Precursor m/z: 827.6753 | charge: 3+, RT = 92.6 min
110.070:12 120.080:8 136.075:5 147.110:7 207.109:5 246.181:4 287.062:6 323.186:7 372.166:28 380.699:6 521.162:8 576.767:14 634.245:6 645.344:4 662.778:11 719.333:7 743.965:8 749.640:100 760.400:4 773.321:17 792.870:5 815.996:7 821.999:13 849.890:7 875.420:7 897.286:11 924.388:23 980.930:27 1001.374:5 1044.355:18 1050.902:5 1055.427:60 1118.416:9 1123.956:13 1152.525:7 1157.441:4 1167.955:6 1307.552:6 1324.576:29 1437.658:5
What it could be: {"YAHC(+45.99)LC(+45.99)NFIGDNYDDRDQVK": "confident, 99%"}
Mods: methylthio (MMTS) blocking on C4 and methylthio (MMTS) blocking on C6; Elemental formula: C104H153N29O34S4; Theoretical neutral mass: 2480.0018 Da; Matched intensity: 92%; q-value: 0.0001; Observed mass: 2480.004 Da; Order not shown by the fragments: G10-D11, N12-Y13, R16-Q18
Fragment ions:
| m/z | ion |
|---|---|
| 147.110 | y1 |
| 246.181 | y2 |
| 323.186 | y5 2+ |
| 760.400 | y6 |
| 380.699 | y6 2+ |
| 875.420 | y7 |
| 1152.525 | y9 |
| 576.767 | y9 2+ |
| 1324.576 | y11 |
| 1437.658 | y12 |
| 719.333 | y12 2+ |
| 792.870 | y13 2+ |
| 849.890 | y14 2+ |
| 924.388 | y15 2+ |
| 980.930 | y16 2+ |
| 1055.427 | y17 2+ |
| 1123.956 | y18 2+ |
| 749.640 | y18 3+ |
| 773.321 | y19 3+ |
| 372.166 | b3 |
| 521.162 | b4 |
| 634.245 | b5 |
| 897.286 | b7 |
| 1044.355 | b8 |
| 1157.441 | b9 |
| 1118.416 | b18 2+ |
| 1167.955 | b19 2+ |
| 1307.552 | y11-NH3 |
| 207.109 | a2 |
| 821.999 | precursor-NH3 3+ |
| 287.062 | HC(+45.99) internal |
| 110.070 | imm. H |
| 120.080 | imm. F |
| 136.075 | imm. Y |

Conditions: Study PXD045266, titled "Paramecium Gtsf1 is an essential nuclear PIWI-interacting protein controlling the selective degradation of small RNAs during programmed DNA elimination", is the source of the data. Source organism: Paramecium triaurelia. Recorded for this sample: strain: 51; material: whole cells; time: about 1.5 h before onset of autogamy; extract: anti-FLAG immunoprecipitation. Protein cleavage by trypsin. Data were collected on LTQ Orbitrap Elite.